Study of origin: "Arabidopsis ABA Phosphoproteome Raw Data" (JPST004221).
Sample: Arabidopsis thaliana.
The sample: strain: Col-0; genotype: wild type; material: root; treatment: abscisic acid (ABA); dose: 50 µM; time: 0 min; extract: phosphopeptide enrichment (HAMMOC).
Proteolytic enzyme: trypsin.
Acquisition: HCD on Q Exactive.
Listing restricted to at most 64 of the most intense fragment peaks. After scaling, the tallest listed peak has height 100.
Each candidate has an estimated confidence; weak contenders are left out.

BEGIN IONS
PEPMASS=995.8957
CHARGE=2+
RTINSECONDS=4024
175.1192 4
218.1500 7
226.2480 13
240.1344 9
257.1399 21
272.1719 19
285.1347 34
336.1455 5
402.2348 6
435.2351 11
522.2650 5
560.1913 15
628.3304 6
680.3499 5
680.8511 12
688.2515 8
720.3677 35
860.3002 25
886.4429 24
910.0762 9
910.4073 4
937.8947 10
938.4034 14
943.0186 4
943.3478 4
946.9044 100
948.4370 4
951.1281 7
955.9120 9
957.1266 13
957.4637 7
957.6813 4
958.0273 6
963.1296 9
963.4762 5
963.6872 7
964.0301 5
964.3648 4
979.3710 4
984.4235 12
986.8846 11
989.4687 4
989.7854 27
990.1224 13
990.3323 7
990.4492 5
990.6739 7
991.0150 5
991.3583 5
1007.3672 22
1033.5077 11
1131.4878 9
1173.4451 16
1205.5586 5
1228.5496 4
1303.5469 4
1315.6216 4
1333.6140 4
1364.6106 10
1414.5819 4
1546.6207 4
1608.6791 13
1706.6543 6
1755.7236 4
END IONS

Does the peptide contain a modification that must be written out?
Yes. Modification entry: carbamidomethylation on C3 and phosphorylation on S10.

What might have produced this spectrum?
HFC[Carbamidomethyl]DQGDFPS[Phospho]PTSYPR
Assignment confidence: almost certain, 99%

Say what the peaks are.
y1 175.1192, a2 257.1399, y2 272.1719, b2 285.1347, y3 435.2351, y4 522.2650, b4 560.1913, b5 688.2515, y6 720.3677, b7 860.3002, y8-H3PO4 886.4429, precursor-H3PO4^2+ 946.9044, a8 979.3710, y8 984.4235, precursor-H2O^2+ 986.8846, b8-NH3 990.3323, b8 1007.3672, y9-H3PO4 1033.5077, y9 1131.4878, b10-H3PO4 1173.4451, y11-H3PO4 1205.5586, y11 1303.5469, y12-H3PO4 1333.6140, y13 1546.6207, y14-H3PO4 1608.6791, y14 1706.6543

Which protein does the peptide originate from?
Uncharacterized protein T1G12.19 (T1G12.19, Q9CA03), residues 501 to 516; it is shared, with other genes numbering 5.

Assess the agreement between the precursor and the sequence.
Error +2.6 ppm vs. calculated m/z 995.8931.

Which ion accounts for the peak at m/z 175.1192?
It is y1 at m/z 175.1192: the last residue (R), charge 1+.